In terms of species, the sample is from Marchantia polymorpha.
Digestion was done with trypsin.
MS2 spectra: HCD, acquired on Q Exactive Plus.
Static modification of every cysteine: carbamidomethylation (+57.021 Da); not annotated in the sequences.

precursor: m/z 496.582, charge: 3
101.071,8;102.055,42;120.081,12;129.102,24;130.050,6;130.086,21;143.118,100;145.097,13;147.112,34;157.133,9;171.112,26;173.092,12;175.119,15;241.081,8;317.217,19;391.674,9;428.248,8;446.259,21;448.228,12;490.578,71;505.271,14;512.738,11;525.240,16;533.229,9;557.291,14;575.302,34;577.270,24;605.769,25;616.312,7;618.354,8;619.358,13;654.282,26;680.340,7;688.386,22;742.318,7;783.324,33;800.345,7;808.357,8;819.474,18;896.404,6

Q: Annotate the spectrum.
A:
ion	m/z
y1 +K	147.112
y3 +GL	317.217
y4 +E	446.259
y5 +E	575.302
y6 +L	688.386
y10^2	616.312
y11^2 +Q	680.340
b6	800.345
y1-18	129.102
y1-17	130.086
y4-18	428.248
y5-18	557.291
b4-17	525.240
b5-17	654.282
b6-17	783.324
b6-18^2	391.674
b7-17	896.404
b8-18^2	512.738
b10-18^2	605.769
a1	101.071
p-18^3	490.578
internal-GL-28	143.118
internal-GL	171.112
Imm-E	102.055

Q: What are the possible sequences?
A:
1) QQREEELEEGLK (99%)